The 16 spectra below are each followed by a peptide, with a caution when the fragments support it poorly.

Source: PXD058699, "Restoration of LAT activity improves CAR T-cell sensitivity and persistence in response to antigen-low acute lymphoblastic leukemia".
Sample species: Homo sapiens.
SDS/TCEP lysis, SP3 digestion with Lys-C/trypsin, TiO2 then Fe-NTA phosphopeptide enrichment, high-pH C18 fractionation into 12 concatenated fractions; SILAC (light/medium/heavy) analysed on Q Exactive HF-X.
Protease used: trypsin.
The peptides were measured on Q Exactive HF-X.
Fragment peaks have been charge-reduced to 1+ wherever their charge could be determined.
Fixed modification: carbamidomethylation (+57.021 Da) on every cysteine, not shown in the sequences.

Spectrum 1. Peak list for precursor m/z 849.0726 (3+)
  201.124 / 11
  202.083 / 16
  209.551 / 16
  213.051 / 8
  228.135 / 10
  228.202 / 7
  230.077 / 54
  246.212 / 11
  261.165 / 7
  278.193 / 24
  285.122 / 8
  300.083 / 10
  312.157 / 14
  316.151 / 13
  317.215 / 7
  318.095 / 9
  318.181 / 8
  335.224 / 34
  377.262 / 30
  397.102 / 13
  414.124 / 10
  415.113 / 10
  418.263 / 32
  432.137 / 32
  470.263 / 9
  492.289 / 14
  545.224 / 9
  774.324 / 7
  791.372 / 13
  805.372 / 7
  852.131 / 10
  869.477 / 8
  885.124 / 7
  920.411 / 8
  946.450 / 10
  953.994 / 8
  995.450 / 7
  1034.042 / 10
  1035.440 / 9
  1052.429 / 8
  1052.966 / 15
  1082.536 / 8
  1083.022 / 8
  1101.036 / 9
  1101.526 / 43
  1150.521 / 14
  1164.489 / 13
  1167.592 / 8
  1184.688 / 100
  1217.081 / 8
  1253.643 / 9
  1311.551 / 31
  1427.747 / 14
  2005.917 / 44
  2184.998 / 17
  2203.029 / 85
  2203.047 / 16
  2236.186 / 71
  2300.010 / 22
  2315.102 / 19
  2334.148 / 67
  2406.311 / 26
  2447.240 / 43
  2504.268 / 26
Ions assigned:
278.193,y2
377.262,y3
492.289,y4
2300.010,y19
246.212,b2
261.165,y2-NH3
791.372,y7-H3PO4
920.411,y8-H3PO4
1035.440,y9-H3PO4
1164.489,y10-H3PO4
1311.551,y11-H3PO4
2005.917,y17-H3PO4
1101.526,y19-H3PO4²⁺
2315.102,y20-H3PO4
228.202,b2-H2O
312.157,internal PVD
Best candidate: K(+4.03)LPVDSVFNK(+4.03)FEDEDS(+79.97)DDVPR(+6.02)
Confidence in the match: very high, 99%
Theoretical neutral mass: 2544.1968 Da; Protein: RNA-binding protein 25 (RBM25, P49756); Taxon: Homo sapiens

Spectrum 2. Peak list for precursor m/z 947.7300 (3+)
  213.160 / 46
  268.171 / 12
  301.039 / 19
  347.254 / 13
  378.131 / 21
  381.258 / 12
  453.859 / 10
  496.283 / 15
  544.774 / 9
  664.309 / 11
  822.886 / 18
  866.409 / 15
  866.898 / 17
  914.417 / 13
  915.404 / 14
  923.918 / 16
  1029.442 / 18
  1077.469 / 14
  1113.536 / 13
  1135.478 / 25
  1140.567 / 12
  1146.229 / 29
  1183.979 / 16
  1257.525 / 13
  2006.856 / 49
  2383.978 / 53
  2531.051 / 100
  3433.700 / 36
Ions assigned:
268.171,y2
381.258,y3
496.283,y4
914.417,y8
1029.442,y9
915.404,y16²⁺
1183.979,y20²⁺
213.160,b2
822.886,y15-H3PO4²⁺
866.409,y16-H3PO4²⁺
923.918,y17-H3PO4²⁺
2006.856,y18-H3PO4
1077.469,y19-H3PO4²⁺
2383.978,y21-H3PO4
2531.051,y22-H3PO4
378.131,internal FDD
Best candidate: LVFDDFCDSSNVS(+79.97)NK(+4.03)DSSEDDISR(+6.02)
Confidence in the match: low, 50%
Other possibilities: LVFDDFCDSS(+79.97)NVSNK(+4.03)DSSEDDISR(+6.02) (very low, 35%); LVFDDFCDS(+79.97)SNVSNK(+4.03)DSSEDDISR(+6.02) (very low, 10%)
Protein: ORC ubiquitin ligase 1 (OBI1, Q5W0B1); Taxon: Homo sapiens

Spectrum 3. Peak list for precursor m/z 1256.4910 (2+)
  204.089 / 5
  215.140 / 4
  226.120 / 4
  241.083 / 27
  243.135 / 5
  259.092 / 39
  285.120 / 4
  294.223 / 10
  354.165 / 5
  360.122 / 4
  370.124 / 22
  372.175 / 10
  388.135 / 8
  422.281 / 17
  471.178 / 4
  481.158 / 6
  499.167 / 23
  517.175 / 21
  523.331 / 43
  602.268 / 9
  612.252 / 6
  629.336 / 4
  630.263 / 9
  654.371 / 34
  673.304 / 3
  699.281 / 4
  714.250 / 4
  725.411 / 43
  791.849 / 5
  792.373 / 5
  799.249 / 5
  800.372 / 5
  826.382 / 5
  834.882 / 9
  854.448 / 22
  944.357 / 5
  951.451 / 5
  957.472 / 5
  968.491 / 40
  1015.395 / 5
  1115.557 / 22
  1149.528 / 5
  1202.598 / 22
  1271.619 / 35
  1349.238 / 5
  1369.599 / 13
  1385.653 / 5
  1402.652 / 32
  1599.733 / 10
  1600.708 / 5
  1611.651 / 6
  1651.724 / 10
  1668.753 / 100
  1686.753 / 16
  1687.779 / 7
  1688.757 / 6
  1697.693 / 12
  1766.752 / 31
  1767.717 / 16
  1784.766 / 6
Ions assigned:
294.223,y2
422.281,y3
523.331,y4
654.371,y5
725.411,y6
854.448,y7
968.491,y8
1115.557,y9
1202.598,y10
1369.599,y11
259.092,b2
388.135,b3
517.175,b4
630.263,b5
951.451,y8-NH3
1271.619,y11-H3PO4
1402.652,y12-H3PO4
1611.651,y13-NH3
1697.693,y14-H3PO4
1784.766,y15-H3PO4
241.083,b2-H2O
370.124,b3-H2O
499.167,b4-H2O
612.252,b5-H2O
699.281,b6-H2O
602.268,a5
215.140,internal EL-CO
243.135,internal EL
354.165,internal EEL-H2O
372.175,internal EEL
Best candidate: EEEELSS(+79.97)QMS(+79.97)SFNEAMTQIR(+6.02)
Confidence in the match: moderate, 70%
Other possibilities: EEEELS(+79.97)SQMS(+79.97)SFNEAMTQIR(+6.02) (very low, 25%)
Protein: Kinesin-like protein KIF2C (KIF2C, Q99661); Taxon: Homo sapiens

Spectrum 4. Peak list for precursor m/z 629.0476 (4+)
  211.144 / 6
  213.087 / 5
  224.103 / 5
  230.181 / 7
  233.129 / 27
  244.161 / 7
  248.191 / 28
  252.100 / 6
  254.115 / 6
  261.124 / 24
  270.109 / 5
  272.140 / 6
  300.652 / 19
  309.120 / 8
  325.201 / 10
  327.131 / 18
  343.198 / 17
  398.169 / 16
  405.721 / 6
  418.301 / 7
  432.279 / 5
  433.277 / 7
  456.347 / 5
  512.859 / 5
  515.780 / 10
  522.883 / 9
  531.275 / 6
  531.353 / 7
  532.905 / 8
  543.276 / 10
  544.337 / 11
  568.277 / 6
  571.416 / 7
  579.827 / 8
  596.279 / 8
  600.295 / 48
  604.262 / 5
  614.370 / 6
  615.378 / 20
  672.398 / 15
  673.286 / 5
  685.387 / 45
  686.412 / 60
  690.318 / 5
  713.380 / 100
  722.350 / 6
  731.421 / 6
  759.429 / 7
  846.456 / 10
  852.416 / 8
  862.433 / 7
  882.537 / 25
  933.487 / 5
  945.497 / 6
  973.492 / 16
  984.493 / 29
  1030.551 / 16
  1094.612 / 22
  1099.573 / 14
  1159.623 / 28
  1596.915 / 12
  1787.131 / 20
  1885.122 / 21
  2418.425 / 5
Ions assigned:
325.201,y3
672.398,y6
759.429,y7
846.456,y8
933.487,y9
1030.551,y10
515.780,y10²⁺
543.276,b4
272.140,b4²⁺
600.295,b5
300.652,b5²⁺
713.380,b6
405.721,b7²⁺
973.492,b8
1099.573,y11-H3PO4
685.387,a6
945.497,a8
604.262,internal PYIDD
Best candidate: R(+6.02)HQDGLPYIDDS(+79.97)PSSSPHLSSK(+4.03)
Confidence in the match: high, 95%
Theoretical neutral mass: 2512.1629 Da; Protein: Breakpoint cluster region protein (BCR, P11274); Taxon: Homo sapiens

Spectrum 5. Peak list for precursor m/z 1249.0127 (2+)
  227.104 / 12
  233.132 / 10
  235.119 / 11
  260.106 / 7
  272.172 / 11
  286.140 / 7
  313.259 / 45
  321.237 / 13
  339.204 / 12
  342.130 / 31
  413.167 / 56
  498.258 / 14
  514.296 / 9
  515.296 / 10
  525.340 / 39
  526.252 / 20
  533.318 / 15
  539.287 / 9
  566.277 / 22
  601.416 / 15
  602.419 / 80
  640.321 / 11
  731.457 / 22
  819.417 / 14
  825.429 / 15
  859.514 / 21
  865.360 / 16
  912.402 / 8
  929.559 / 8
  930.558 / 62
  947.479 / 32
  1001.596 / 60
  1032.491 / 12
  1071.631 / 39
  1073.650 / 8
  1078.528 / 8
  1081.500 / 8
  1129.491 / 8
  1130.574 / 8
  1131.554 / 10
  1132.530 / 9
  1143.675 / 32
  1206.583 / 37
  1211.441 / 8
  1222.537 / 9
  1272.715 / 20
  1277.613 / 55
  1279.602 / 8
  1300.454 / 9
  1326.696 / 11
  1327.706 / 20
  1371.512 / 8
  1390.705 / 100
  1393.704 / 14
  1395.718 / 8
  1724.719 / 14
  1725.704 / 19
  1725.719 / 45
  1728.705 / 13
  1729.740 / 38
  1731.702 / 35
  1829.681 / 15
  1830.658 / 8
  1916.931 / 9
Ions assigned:
602.419,y5
731.457,y6
859.514,y7
930.558,y8
1001.596,y9
1143.675,y11
1272.715,y12
413.167,b4-H3PO4
339.204,internal PLQ
Best candidate: S(+79.97)DVEESDS(+79.97)SEEAAAAQEPLQLK(+4.03)
Confidence in the match: very low, 35%
Other possibilities: S(+79.97)DVEESDSS(+79.97)EEAAAAQEPLQLK(+4.03) (very low, 25%); S(+79.97)DVEES(+79.97)DSSEEAAAAQEPLQLK(+4.03) (very low, 25%)
Protein: Ceramide synthase 4 (CERS4, Q9HA82); Taxon: Homo sapiens

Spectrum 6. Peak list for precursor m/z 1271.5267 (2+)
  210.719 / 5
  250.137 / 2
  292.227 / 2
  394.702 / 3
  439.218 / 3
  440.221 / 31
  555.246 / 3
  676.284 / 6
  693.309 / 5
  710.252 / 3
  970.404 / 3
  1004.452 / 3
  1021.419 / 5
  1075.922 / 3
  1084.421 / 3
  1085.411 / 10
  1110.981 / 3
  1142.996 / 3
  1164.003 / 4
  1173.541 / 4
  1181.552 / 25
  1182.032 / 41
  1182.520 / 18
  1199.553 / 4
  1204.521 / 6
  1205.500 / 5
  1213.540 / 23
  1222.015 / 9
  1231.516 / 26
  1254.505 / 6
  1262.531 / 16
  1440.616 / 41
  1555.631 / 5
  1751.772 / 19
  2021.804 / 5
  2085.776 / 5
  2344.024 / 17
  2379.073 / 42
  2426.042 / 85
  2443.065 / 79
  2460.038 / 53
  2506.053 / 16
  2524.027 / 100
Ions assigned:
440.221,y4
555.246,y5
1440.616,y14
1555.631,y15
1751.772,y17
693.309,b6-H3PO4
1004.452,b9-H3PO4
1084.421,b9-H2O
1085.411,b9-NH3
1262.531,p-H2O²⁺
Best candidate: QEM(+15.99)GR(+6.02)S(+79.97)PVDSLSSSSSSYDGSDR(+6.02)
Confidence in the match: high, 90%
Theoretical neutral mass: 2541.0365 Da; Protein: Myocyte-specific enhancer factor 2A (MEF2A, Q02078); Taxon: Homo sapiens

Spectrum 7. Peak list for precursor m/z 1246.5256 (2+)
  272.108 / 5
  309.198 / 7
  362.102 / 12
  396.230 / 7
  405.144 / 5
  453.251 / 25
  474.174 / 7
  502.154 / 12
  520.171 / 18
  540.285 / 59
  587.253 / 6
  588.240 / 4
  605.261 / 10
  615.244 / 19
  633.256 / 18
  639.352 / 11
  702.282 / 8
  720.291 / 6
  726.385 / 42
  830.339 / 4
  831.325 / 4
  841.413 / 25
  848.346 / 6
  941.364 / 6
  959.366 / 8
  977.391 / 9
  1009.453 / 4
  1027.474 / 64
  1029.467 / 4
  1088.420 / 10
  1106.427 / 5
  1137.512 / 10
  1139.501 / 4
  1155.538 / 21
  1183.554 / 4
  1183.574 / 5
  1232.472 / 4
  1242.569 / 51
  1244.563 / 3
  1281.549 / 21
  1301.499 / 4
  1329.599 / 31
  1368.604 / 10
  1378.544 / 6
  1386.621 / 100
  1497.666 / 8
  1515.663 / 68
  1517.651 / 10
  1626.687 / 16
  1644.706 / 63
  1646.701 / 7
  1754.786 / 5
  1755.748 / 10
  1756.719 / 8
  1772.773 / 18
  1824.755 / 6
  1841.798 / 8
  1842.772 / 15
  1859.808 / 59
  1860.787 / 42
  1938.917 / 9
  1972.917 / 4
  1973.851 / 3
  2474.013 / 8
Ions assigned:
309.198,y2
396.230,y3
453.251,y4
540.285,y5
639.352,y6
726.385,y7
841.413,y8
1027.474,y10
1155.538,y11
1242.569,y12
1329.599,y13
1386.621,y14
1515.663,y15
1644.706,y16
1772.773,y17
1859.808,y18
405.144,b4
520.171,b5
633.256,b6
720.291,b7
848.346,b8
977.391,b9
1106.427,b10
1368.604,y14-H2O
1497.666,y15-H2O
1626.687,y16-H2O
1755.748,y17-NH3
1841.798,y18-H2O
1842.772,y18-NH3
272.108,b3-H2O
615.244,b6-H2O
702.282,b7-H2O
830.339,b8-H2O
831.325,b8-NH3
1088.420,b10-H2O
1232.472,b12-H2O
605.261,a6
362.102,internal MDD
Best candidate: GTMDDISQEEGSSQGEDSVSGSQR(+6.02)
Confidence in the match: very high, 99%
Theoretical neutral mass: 2491.0348 Da; Protein: Structural maintenance of chromosomes protein 1A (SMC1A, Q14683); Taxon: Homo sapiens

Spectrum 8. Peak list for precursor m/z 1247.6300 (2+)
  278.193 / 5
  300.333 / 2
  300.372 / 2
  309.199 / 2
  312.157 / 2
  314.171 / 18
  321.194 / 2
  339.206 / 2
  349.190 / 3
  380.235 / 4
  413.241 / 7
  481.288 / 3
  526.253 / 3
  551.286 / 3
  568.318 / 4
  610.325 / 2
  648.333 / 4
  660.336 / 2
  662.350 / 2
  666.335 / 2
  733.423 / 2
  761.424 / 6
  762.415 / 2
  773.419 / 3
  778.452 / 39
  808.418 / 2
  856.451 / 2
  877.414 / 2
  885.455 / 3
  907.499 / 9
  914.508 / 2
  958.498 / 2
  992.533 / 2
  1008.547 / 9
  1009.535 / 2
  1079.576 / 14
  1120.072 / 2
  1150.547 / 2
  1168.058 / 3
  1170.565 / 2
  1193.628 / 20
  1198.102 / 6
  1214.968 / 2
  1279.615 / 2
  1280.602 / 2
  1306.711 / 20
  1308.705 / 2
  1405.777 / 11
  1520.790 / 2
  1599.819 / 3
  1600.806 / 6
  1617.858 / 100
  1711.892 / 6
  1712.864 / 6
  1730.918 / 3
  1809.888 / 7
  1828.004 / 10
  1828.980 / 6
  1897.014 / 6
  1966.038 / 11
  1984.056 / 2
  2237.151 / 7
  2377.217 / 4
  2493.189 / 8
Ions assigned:
309.199,y2
380.235,y3
481.288,y4
568.318,y5
778.452,y7
907.499,y8
1008.547,y9
1079.576,y10
1193.628,y11
1306.711,y12
1405.777,y13
1520.790,y14
1617.858,y15
1828.004,y17
914.508,y17²⁺
314.171,b3
413.241,b4
877.414,b8
551.286,y5-NH3
761.424,y7-NH3
1897.014,y18-H3PO4
1984.056,y19-H3PO4
992.533,y19-H3PO4²⁺
1170.565,b11-H2O
1828.980,b18-H3PO4
312.157,internal PDV
610.325,internal PDVLNA
Best candidate: AIEVSS(+79.97)PLPDVLNATEPLSTAQR(+6.02)
Confidence in the match: high, 90%
Other possibilities: AIEVS(+79.97)SPLPDVLNATEPLSTAQR(+6.02) (very low, 10%)
Theoretical neutral mass: 2493.2459 Da; Protein: HMG domain-containing protein 3 (HMGXB3, Q12766); Taxon: Homo sapiens

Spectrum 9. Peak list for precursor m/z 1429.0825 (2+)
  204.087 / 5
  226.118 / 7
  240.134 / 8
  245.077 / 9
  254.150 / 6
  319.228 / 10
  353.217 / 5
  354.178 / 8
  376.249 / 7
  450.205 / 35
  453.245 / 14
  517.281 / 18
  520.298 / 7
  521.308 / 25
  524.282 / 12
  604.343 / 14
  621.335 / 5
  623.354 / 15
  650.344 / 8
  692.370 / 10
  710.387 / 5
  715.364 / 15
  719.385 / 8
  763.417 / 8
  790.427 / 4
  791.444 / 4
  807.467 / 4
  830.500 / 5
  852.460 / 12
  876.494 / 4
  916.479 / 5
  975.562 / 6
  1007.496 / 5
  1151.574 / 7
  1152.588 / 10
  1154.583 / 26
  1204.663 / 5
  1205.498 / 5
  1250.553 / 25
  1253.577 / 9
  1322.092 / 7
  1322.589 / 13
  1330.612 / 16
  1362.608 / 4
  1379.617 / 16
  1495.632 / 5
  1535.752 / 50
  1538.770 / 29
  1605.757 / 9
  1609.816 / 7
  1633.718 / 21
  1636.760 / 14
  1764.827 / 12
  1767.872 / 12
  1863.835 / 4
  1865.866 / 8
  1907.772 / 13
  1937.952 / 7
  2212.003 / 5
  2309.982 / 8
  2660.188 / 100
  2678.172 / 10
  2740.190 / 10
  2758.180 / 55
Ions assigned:
319.228,y3
604.343,y6
450.205,b4
2309.982,y21-H3PO4
Best candidate: GR(+6.02)DDPGQQETDS(+79.97)S(+79.97)EDEDIIGPMPAK(+4.03)
Confidence in the match: low, 50%

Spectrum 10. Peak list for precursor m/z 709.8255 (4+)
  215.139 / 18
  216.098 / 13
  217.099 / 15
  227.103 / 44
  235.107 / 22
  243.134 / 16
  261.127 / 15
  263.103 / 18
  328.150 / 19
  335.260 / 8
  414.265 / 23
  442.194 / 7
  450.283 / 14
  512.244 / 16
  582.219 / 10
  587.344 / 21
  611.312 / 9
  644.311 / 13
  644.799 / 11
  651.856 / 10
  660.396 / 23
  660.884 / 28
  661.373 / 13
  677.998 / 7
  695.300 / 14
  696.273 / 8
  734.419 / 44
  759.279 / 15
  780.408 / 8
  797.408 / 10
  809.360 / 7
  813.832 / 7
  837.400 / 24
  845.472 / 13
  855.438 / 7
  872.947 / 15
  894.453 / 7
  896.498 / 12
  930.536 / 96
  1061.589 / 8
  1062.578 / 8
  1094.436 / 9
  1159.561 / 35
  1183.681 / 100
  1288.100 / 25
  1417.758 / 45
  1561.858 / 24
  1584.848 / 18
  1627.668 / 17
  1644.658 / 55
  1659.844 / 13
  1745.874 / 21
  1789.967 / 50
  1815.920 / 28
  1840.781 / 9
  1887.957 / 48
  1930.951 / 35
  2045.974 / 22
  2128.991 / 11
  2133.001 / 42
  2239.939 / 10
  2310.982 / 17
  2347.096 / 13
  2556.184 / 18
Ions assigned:
335.260,y3
450.283,y4
587.344,y5
734.419,y6
930.536,y8
1183.681,y11
660.884,y12²⁺
1584.848,y14
872.947,y15²⁺
1815.920,y16
1930.951,y17
644.311,y17³⁺
2045.974,y18
2133.001,y19
263.103,b2
2556.184,y23-H2O
235.107,a2
216.098,internal TN
227.103,internal PE
328.150,internal PET
442.194,internal PETN
Best candidate: FDPETNSDDACTYHPGVPVFHDALK(+4.03)
Confidence in the match: very high, 99%
Theoretical neutral mass: 2835.2748 Da; Protein: Cysteine and histidine-rich domain-containing protein 1 (CHORDC1, Q9UHD1); Taxon: Homo sapiens

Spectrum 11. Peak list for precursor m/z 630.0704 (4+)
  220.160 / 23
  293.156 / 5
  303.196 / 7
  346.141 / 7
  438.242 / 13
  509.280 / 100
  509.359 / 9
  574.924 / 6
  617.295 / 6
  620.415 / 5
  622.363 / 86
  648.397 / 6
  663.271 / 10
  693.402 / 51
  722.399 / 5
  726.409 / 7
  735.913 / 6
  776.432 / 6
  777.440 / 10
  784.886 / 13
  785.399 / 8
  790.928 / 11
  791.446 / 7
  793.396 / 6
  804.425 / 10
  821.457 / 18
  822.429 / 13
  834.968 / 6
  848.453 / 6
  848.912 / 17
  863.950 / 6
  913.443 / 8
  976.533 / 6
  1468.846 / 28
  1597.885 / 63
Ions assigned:
438.242,y3
509.280,y4
622.363,y5
693.402,y6
821.457,y7
1468.846,y12
1597.885,y13
834.968,y14²⁺
220.160,b2
663.271,b5
784.886,b12²⁺
848.912,b13²⁺
293.156,y2-NH3
804.425,y7-NH3
726.409,y12-NH3²⁺
790.928,y13-NH3²⁺
303.196,b3-H3PO4
863.950,b14-H3PO4²⁺
Best candidate: SK(+4.03)T(+79.97)FDWAEFR(+6.02)PIQQALAQER(+6.02)
Confidence in the match: high, 95%
Theoretical neutral mass: 2516.2554 Da; Protein: Myosin phosphatase Rho-interacting protein (MPRIP, Q6WCQ1); Taxon: Homo sapiens

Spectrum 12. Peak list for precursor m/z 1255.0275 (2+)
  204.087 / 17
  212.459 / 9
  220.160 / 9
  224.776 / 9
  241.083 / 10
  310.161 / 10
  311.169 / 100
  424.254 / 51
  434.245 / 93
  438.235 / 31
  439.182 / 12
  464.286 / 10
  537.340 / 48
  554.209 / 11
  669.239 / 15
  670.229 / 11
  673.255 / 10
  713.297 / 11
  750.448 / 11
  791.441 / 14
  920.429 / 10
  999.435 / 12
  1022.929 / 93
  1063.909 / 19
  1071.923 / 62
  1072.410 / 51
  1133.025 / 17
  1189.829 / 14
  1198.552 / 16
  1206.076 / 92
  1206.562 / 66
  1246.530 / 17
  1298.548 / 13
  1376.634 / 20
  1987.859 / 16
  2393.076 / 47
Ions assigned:
311.169,y2
424.254,y3
537.340,y4
750.448,y6
1071.923,y17²⁺
464.286,b4
920.429,b8
1376.634,y11-H3PO4
1022.929,y17-H3PO4²⁺
1987.859,b17-H3PO4
1246.530,p-NH3²⁺
220.160,internal SK(+4.03)
439.182,internal PPED
554.209,internal PPEDD
669.239,internal PPEDDD
Best candidate: FSK(+4.03)PPEDDDANS(+79.97)Y(+79.97)ENVLICK(+4.03)
Confidence in the match: high, 90%
Theoretical neutral mass: 2508.0409 Da; Protein: Linker for activation of T-cells family member 2 (LAT2, Q9GZY6); Taxon: Homo sapiens

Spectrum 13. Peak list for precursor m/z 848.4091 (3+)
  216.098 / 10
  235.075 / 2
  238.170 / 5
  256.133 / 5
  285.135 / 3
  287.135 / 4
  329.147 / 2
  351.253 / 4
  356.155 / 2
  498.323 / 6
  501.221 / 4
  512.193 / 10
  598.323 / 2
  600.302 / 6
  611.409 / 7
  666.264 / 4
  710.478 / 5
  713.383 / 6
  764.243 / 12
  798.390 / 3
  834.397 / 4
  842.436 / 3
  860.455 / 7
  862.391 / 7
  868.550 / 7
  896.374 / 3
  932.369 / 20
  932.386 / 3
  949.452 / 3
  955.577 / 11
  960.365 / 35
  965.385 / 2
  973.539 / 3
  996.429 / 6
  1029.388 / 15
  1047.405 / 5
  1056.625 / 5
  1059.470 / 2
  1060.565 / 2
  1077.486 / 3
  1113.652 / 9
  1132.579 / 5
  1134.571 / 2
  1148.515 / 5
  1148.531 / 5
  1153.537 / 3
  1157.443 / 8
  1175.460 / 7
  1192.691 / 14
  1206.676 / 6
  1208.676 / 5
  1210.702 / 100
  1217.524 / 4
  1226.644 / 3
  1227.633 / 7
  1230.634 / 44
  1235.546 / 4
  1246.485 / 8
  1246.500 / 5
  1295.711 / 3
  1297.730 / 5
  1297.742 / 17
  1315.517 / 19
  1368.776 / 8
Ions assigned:
238.170,y2
351.253,y3
498.323,y4
611.409,y5
710.478,y6
868.550,y8
955.577,y9
1056.625,y10
1113.652,y11
1210.702,y12
1297.730,y13
1368.776,y14
235.075,b2
764.243,b7
960.365,b9
1047.405,b10
1175.460,b11
1246.485,b12
1153.537,b23²⁺
1192.691,y12-H2O
512.193,b5-H3PO4
666.264,b7-H3PO4
862.391,b9-H3PO4
896.374,b9-CH4SO
1029.388,b10-H2O
1077.486,b11-H3PO4
1157.443,b11-H2O
1148.515,b12-H3PO4
1235.546,b13-H3PO4
1315.517,b13-H2O
932.369,a9
216.098,internal SQ
287.135,internal SQA
Best candidate: SM(+15.99)AHS(+79.97)PGPVSQASPGTSSAVLFLSK(+4.03)
Confidence in the match: very high, 98%
Theoretical neutral mass: 2542.2077 Da; Protein: [F-actin]-monooxygenase MICAL1 (MICAL1, Q8TDZ2); Taxon: Homo sapiens

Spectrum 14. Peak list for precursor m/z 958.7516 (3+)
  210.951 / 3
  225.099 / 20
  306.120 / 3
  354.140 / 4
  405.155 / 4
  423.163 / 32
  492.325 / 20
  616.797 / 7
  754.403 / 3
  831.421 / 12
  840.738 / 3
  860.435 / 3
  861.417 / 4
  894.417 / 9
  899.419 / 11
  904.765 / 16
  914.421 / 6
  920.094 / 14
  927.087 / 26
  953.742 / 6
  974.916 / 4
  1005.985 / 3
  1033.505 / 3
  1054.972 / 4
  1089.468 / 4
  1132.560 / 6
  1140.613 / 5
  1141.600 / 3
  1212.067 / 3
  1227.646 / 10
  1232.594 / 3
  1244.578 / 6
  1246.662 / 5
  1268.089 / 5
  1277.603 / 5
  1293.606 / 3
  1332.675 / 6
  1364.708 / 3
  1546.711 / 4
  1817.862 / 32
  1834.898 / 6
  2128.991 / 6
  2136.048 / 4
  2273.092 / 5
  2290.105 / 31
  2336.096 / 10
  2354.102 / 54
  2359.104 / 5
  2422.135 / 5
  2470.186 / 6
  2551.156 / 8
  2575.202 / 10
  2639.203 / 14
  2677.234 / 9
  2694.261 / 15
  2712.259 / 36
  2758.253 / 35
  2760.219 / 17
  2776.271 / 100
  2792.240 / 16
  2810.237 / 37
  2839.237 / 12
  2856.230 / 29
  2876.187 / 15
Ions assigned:
492.325,y4
1140.613,y9
1227.646,y10
1364.708,y11
2128.991,y17
2354.102,y20
225.099,b2
354.140,b3
1834.898,y15-CH4SO
2290.105,y20-CH4SO
2336.096,y20-H2O
1212.067,y21-H3PO4²⁺
2639.203,y23-H3PO4
423.163,b4-H3PO4
Best candidate: HSES(+79.97)PGATELNM(+15.99)CHSNCQNK(+4.03)PTLR(+6.02)
Confidence in the match: high, 90%
Theoretical neutral mass: 2873.2289 Da; Protein: Mis18-binding protein 1 (MIS18BP1, Q6P0N0); Taxon: Homo sapiens

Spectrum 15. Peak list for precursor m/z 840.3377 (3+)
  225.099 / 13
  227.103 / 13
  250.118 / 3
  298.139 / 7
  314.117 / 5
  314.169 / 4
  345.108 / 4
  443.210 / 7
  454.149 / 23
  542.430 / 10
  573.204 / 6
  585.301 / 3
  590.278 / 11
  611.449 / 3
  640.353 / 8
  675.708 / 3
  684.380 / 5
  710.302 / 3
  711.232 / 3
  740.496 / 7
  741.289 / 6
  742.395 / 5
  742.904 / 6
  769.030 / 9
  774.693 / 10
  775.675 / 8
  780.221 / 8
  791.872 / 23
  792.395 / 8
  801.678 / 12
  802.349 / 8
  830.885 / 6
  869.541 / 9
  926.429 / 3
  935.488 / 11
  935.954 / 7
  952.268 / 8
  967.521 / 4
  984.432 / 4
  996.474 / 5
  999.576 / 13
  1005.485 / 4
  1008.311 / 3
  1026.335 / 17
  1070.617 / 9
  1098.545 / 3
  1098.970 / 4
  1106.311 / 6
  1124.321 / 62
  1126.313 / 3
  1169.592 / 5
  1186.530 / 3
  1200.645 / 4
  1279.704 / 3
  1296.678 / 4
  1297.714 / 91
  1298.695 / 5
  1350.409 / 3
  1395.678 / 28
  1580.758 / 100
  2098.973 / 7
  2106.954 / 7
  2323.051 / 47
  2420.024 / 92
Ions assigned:
542.430,y4
967.521,y7
1098.545,y8
1169.592,y9
585.301,y9²⁺
1395.678,y11
984.432,y17²⁺
225.099,b2
780.221,b6
952.268,b8
1124.321,b10
1350.409,b12
675.708,b12²⁺
711.232,b13²⁺
611.449,y5-H3PO4
740.496,y6-H3PO4
869.541,y7-H3PO4
1200.645,y10-H3PO4
1297.714,y11-H3PO4
1098.970,y19-H3PO4²⁺
454.149,b4-H3PO4
1026.335,b10-H3PO4
1106.311,b10-H2O
298.139,internal PEA
Best candidate: HSCS(+79.97)PMGDGDPEAMEES(+79.97)PR(+6.02)K(+4.03)K(+4.03)
Confidence in the match: very high, 99%
Theoretical neutral mass: 2517.9912 Da; Protein: Ubiquitin carboxyl-terminal hydrolase 36 (USP36, Q9P275); Taxon: Homo sapiens

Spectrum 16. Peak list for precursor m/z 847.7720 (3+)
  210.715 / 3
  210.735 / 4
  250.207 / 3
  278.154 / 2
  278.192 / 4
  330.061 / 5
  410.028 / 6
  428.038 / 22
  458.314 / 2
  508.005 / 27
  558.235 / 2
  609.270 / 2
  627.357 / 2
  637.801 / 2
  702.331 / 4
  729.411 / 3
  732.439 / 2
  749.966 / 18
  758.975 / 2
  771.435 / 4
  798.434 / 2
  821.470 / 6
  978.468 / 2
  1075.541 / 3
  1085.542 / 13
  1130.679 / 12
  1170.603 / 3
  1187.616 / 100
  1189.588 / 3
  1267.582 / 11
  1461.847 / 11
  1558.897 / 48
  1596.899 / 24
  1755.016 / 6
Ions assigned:
250.207,y2
1130.679,y12
1461.847,y15
1558.897,y16
771.435,y16-NH3²⁺
821.470,y17-H3PO4²⁺
1755.016,y18-H3PO4
558.235,b7-H2O
Best candidate: GSGGPGYLLT(+79.97)PPPHPDLGAGGLLSVK(+4.03)
Confidence in the match: high, 85%
Theoretical neutral mass: 2540.2978 Da; Protein: Protein KRBA1 (KRBA1, A5PL33); Taxon: Homo sapiens